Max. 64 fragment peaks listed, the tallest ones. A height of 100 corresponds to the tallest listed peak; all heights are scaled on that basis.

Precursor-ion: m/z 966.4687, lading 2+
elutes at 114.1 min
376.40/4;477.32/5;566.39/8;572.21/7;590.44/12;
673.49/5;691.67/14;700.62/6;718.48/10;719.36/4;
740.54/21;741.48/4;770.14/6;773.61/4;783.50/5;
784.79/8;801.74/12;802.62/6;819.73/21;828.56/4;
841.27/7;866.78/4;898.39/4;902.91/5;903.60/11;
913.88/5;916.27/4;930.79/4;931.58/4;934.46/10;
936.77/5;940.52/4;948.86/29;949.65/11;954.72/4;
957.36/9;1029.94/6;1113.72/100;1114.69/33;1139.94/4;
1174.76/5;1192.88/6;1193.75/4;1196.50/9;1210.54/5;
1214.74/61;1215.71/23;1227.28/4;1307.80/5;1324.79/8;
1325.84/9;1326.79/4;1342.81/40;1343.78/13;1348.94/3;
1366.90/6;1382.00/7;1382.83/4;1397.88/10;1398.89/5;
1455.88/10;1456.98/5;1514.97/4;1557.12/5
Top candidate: FEVTLQTPLYC(pam)SMNSK (0.90)
Elemental formula: C85H134N20O27S2; Precursor error: +3.1 ppm; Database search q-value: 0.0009; Precursor neutral mass: 1930.923 Da; Stretches of unproven order: F1-E2, P8-L9, S12-K16
Assigned peaks:
376.40	b3
477.32	b4
566.39	y5
590.44	b5
700.62	b6-H2O
718.48	b6
719.36	b6 isotope
740.54	y6
741.48	y6 isotope
801.74	b7-H2O
819.73	b7 or y14-H2O++
828.56	y14++
903.60	y7
1113.72	y9
1114.69	y9 isotope
1174.76	b10-H2O
1192.88	b10
1193.75	b10 isotope
1214.74	y10
1215.71	y10 isotope
1324.79	y11-H2O
1325.84	y11-NH3
1326.79	y11-NH3 isotope
1342.81	y11
1343.78	y11 isotope
1348.94	b11-H2O
1366.90	b11
1455.88	y12
1456.98	y12 isotope

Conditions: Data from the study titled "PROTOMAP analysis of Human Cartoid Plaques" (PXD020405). Sample from Homo sapiens. Digested with trypsin. Fragmentation mode: CID. The fragment scans are low resolution (about ±0.5 m/z).